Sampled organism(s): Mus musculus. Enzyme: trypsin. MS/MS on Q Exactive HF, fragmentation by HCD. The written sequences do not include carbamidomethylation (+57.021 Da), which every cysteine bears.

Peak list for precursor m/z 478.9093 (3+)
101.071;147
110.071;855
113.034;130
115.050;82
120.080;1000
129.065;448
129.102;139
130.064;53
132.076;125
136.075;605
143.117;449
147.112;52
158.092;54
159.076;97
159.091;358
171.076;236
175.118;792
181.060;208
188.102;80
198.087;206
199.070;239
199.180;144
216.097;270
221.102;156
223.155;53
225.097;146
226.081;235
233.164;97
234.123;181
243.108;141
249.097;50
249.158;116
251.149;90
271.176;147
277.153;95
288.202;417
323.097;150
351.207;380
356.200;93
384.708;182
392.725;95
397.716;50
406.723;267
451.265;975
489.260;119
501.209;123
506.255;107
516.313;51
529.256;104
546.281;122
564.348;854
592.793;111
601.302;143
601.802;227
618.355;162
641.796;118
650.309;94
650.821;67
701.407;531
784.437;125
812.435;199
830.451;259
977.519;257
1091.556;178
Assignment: TNQNFT(fo)HLYLR - 90%
PTMs: formylation on T6
Elemental formula: C64H95N19O19
Monoisotopic mass: 1433.7052 Da
Precursor mass error: +0.6 ppm
Matched intensity: 66%
Cleavages seen: 9 of 10
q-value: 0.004
Species: Mus musculus
Ions assigned:
y1 175.118
y2 288.202
y3 451.265
y4 564.348
y5 701.407
y5++ 351.207
y6 830.451
y7 977.519
y7++ 489.260
y8 1091.556
y8++ 546.281
b2 216.097
y1-NH3 158.092
y2-NH3 271.176
y6-H2O 812.435
y6-H2O++ 406.723
y9-H2O++ 601.302
y9-NH3++ 601.802
b2-H2O 198.087
b2-NH3 199.070
a2 188.102
int HL-CO 223.155
int NQ 243.108
int LY-CO 249.158
int HL 251.149
int LY 277.153
imm(Q) 101.071
imm(H) 110.071
imm(F) 120.080
imm(Y) 136.075